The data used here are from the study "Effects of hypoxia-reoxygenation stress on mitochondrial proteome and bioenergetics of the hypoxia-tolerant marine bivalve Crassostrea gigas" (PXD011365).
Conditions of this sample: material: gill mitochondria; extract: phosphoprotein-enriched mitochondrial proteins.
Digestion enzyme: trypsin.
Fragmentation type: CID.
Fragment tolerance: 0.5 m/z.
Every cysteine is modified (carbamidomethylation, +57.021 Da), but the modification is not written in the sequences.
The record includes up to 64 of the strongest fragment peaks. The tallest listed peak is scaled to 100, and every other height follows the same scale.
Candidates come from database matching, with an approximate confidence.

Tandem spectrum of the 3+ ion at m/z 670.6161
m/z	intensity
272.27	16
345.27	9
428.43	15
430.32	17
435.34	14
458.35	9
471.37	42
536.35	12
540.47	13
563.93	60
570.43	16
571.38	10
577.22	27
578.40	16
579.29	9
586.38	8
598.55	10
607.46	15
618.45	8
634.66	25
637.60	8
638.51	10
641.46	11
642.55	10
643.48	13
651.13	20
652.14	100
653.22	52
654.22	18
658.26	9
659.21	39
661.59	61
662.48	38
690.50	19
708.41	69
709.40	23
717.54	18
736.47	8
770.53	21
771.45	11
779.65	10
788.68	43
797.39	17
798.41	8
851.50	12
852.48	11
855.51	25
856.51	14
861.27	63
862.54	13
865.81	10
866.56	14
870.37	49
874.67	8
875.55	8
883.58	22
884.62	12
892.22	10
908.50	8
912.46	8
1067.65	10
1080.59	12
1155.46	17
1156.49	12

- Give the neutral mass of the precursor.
  2008.826 Da, calculated as (m/z − 1.00728) × 3.

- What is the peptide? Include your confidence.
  {"M[+15.9949]NPAFGYDDQFGDTYPR": "99%"}

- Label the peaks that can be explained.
  272.27 y2, 435.34 y3, 536.35 y4, 708.41 y6, 855.51 y7, 428.43 y7++, 607.46 y10++, 717.54 y12++, 430.32 b4, 577.22 b5, 797.39 b7, 912.46 b8, 1155.46 b10, 652.14 b11++, 788.68 b14++, 861.27 b15-H2O++, 709.40 y6 isotope, 798.41 b7 isotope, 856.51 y7 isotope, 1156.49 b10 isotope

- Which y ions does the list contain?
  y2, y3, y4, y6, y7, y10 and y12.

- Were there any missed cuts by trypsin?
  No missed cleavages.

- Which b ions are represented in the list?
  b4, b5, b7, b8, b10, b11 and b14.

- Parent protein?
  EGF-like domain-containing protein (A0A8W8JQE5), residues 1224 to 1240; the same sequence is also encoded elsewhere (other genes: 2).